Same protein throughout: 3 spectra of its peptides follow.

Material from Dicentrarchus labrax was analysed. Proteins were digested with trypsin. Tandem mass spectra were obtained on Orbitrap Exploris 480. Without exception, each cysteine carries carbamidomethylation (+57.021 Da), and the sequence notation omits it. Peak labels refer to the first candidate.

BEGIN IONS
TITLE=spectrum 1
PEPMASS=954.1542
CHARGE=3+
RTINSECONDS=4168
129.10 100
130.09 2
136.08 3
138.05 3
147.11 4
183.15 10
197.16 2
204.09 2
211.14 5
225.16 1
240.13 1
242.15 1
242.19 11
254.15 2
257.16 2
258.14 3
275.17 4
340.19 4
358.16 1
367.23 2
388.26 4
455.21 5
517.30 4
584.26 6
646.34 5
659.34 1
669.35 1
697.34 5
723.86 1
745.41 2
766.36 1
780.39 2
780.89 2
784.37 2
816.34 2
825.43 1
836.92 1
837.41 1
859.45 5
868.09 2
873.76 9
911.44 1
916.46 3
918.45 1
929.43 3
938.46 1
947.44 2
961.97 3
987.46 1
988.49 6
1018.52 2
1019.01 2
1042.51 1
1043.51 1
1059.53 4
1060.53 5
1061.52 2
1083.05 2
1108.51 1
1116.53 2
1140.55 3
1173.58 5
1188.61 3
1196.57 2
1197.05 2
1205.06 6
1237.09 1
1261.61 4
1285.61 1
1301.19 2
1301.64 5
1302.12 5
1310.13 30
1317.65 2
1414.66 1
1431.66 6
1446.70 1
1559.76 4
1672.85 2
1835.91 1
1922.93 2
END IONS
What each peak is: 147.11 = y1; 275.17 = y2; 388.26 = y3; 517.30 = y4; 646.34 = y5; 745.41 = y6; 859.45 = y7; 988.49 = y8; 1059.53 = y9; 1173.58 = y10; 1431.66 = y12; 1559.76 = y13; 780.39 = y13 2+; 1672.85 = y14; 836.92 = y14 2+; 1835.91 = y15; 918.45 = y15 2+; 1922.93 = y16; 961.97 = y16 2+; 1018.52 = y17 2+; 1140.55 = y19 2+; 1205.06 = y20 2+; 1261.61 = y21 2+; 1310.13 = y22 2+; 873.76 = y22 3+; 916.46 = y23 3+; 242.19 = b2; 825.43 = b7; 1188.61 = b10; 1237.09 = b21 2+; 129.10 = y1-H2O; 130.09 = y1-NH3; 257.16 = y2-H2O; 258.14 = y2-NH3; 1042.51 = y9-NH3; 225.16 = b2-NH3; 340.19 = b6-NH3 2+; 183.15 = PL-CO internal; 211.14 = PL internal; 242.15 = LQ internal; 358.16 = LED internal; 455.21 = PLED internal; 584.26 = PLEDE internal; 697.34 = PLEDEI internal; 136.08 = imm Y; 780.89 = y13 2+ iso1; 1043.51 = y9-NH3 iso1; 1060.53 = y9 iso1
Suggested sequence: IKPLEDEISYLKEENAENVEELQK (prob. 99%)

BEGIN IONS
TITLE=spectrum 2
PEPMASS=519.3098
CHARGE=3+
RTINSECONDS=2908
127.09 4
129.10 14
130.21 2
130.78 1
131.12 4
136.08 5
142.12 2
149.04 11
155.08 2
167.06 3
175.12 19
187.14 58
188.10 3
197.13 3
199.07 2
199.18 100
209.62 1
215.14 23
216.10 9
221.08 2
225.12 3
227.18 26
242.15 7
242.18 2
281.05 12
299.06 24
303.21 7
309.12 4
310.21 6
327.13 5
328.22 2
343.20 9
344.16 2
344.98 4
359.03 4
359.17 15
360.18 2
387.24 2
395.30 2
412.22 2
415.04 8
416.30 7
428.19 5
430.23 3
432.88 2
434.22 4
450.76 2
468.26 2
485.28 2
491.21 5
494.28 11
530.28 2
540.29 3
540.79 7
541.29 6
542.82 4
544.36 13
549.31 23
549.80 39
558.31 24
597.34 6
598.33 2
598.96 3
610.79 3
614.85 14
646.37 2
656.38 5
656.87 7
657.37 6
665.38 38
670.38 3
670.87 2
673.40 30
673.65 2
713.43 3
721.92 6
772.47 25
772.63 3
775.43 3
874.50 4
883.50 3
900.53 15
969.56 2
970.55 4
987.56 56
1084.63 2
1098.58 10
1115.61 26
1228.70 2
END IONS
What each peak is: 175.12 = y1; 303.21 = y2; 416.30 = y3; 544.36 = y4; 673.40 = y5; 772.47 = y6; 900.53 = y7; 450.76 = y7 2+; 987.56 = y8; 494.28 = y8 2+; 1115.61 = y9; 558.31 = y9 2+; 1228.70 = y10; 614.85 = y10 2+; 665.38 = y11 2+; 721.92 = y12 2+; 227.18 = b2; 328.22 = b3; 656.38 = y5-NH3; 883.50 = y7-NH3; 485.28 = y8-H2O 2+; 1098.58 = y9-NH3; 549.31 = y9-H2O 2+; 549.80 = y9-NH3 2+; 656.87 = y11-NH3 2+; 310.21 = b3-H2O; 199.18 = a2; 187.14 = IT-CO internal; 188.10 = QS-CO internal; 197.13 = IT-H2O internal; 215.14 = IT internal; 216.10 = QS internal; 242.15 = LQ internal; 343.20 = TLQ internal; 344.16 = QSQ internal; 430.23 = TLQS internal
Suggested sequence: IITLQSQVEQLKR (prob. 99%)

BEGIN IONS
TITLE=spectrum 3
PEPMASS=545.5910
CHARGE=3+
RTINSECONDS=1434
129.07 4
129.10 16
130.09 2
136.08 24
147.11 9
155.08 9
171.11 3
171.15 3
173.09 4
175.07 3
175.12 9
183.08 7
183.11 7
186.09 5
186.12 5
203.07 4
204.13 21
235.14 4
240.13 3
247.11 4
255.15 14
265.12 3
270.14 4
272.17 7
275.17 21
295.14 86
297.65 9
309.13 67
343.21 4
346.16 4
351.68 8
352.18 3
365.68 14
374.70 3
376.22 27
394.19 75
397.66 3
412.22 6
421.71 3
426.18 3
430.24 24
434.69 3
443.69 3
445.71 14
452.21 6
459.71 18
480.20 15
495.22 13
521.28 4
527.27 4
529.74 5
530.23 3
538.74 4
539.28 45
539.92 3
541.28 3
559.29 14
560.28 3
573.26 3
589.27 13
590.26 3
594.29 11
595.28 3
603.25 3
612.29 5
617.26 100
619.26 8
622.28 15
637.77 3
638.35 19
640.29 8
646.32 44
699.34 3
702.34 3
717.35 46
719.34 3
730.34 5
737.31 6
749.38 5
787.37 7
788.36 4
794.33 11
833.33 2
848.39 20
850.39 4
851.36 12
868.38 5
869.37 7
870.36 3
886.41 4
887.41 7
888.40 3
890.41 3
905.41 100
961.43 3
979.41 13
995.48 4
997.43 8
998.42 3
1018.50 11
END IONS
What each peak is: 175.12 = y1; 272.17 = y2; 343.21 = y3; 430.24 = y4; 559.29 = y5; 646.32 = y6; 717.35 = y7; 848.39 = y8; 905.41 = y9; 1018.50 = y10; 480.20 = b3; 617.26 = b4; 309.13 = b4 2+; 730.34 = b5; 365.68 = b5 2+; 787.37 = b6; 394.19 = b6 2+; 459.71 = b7 2+; 495.22 = b8 2+; 538.74 = b9 2+; 255.15 = y2-NH3; 541.28 = y5-H2O; 699.34 = y7-H2O; 887.41 = y9-H2O; 529.74 = b9-H2O 2+; 530.23 = b9-NH3 2+; 452.21 = a3; 589.27 = a4; 539.92 = precursor-NH3 3+; 171.11 = IG internal; 136.08 = imm Y
Suggested sequence: RCYHIGMASESAPR (prob. 99%)

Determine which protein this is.
B30.2/SPRY domain-containing protein (si:ch211-14a17.10, A0A8P4GA14).